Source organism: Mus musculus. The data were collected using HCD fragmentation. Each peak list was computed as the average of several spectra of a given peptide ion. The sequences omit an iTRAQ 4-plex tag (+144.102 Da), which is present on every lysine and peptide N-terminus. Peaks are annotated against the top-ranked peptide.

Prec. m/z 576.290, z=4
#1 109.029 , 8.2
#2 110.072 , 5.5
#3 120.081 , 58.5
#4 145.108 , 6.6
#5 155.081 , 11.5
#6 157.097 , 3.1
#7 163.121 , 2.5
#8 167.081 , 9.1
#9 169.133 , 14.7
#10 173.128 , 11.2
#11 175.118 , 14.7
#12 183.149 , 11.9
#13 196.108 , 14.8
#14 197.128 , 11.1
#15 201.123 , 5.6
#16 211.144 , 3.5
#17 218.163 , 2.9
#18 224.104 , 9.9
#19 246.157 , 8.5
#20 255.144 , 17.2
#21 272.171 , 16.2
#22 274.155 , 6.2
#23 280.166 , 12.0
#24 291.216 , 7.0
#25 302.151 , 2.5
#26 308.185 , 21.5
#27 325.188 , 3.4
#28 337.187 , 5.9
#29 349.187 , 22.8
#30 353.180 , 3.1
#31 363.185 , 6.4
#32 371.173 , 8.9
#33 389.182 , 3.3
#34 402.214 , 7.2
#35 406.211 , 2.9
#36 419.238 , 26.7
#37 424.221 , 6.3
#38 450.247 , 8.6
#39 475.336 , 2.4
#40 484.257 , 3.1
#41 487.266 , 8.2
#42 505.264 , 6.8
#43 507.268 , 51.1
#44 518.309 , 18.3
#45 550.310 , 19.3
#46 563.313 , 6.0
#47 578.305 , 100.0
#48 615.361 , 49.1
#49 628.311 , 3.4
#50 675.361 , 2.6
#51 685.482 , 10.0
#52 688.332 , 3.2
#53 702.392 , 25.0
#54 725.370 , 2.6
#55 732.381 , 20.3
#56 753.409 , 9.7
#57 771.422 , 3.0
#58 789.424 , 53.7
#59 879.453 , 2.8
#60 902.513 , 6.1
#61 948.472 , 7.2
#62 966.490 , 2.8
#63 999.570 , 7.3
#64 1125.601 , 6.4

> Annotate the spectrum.
175.118 is y1 +R; 272.171 is y2 +P; 419.238 is y3 +F; 518.309 is y4 +V; 615.361 is y5 +P; 308.185 is y5²⁺; 702.392 is y6 +S; 789.424 is y7 +S; 902.513 is y8 +L; 999.570 is y9 +P; 246.157 is b1 +T; 450.247 is b3 +FG; 507.268 is b4 +G; 578.305 is b5 +A; 675.361 is b6 +P; 732.381 is b7 +G; 879.453 is b8 +F; 966.490 is b9 +S; 255.144 is y2-NH3; 402.214 is y3-NH3; 771.422 is y7-H2O; 1125.601 is y11-H3PO4; 948.472 is b9-H2O; 218.163 is a1; 550.310 is a5; 155.081 is int(PG); 169.133 is int(PV-CO); 173.128 is int(SL-CO); 183.149 is int(PL-CO); 197.128 is int(PV); 201.123 is int(SL); 211.144 is int(PL); 302.151 is int(PGF); 389.182 is int(PGFS); 120.081 is immonium F; 145.108 is tag ion

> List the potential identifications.
1. TFGGAPGFSLGS[+79.9663]PLSSPVFPR, 0.95

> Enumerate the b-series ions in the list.
b1, b3, b4, b5, b6, b7, b8 and b9.

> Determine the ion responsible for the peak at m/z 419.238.
The peak at m/z 419.238 is y3: the last 3 residues (FPR), charge 1+.

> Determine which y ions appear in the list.
y1, y2, y3, y4, y5, y6, y7, y8 and y9.

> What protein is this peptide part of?
Desmin (Des, P31001), residues 17 to 37.